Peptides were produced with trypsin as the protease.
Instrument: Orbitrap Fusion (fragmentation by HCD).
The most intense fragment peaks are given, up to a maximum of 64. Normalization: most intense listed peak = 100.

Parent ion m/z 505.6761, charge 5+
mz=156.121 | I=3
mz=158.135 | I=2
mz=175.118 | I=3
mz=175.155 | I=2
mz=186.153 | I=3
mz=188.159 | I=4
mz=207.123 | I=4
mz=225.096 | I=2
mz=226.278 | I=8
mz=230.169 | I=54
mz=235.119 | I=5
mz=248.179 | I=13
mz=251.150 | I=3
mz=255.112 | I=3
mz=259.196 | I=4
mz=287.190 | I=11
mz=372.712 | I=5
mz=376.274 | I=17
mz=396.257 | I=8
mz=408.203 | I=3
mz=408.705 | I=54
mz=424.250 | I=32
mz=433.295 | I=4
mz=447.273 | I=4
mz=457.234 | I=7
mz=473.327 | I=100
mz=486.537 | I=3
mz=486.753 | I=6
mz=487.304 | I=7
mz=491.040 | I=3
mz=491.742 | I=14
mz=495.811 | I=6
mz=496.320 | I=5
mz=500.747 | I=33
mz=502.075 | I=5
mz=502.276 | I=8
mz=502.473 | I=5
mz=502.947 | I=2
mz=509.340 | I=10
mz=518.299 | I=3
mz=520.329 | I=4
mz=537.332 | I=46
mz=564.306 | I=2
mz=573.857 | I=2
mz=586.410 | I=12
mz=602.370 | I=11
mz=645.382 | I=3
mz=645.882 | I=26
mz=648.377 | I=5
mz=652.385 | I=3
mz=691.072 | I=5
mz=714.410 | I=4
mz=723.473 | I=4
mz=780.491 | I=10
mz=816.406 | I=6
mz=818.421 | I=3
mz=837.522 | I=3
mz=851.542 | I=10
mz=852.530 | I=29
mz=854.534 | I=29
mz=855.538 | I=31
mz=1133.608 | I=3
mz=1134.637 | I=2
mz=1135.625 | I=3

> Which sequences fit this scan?
(tmt)-REEGDPSPHSGGVC(cam)K(tmt)PK(tmt) (prob. 99%)

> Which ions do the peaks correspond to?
{"y1 +K(tmt)": 376.274, "y2 +P": 473.327, "y4++ +C(cam)K(tmt)": 495.811, "y6++ +GV": 573.857, "y7++ +G": 602.370, "y8++ +S": 645.882, "y9++ +H": 714.410, "b5": 816.406, "b5++": 408.705, "b6++ +P": 457.234, "b7++ +S": 500.747, "b7-H2O++": 491.742, "p-H2O^5": 502.075, "internal-PH-CO": 207.123, "internal-HS": 225.096, "internal-PH": 235.119, "cleaved tag": 230.169, "p-H2O^5 isotope": 502.276, "p-H2O^5 2nd isotope": 502.473}

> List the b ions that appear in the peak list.
b5, b6 and b7.

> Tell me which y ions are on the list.
y1, y2, y4, y6, y7, y8 and y9.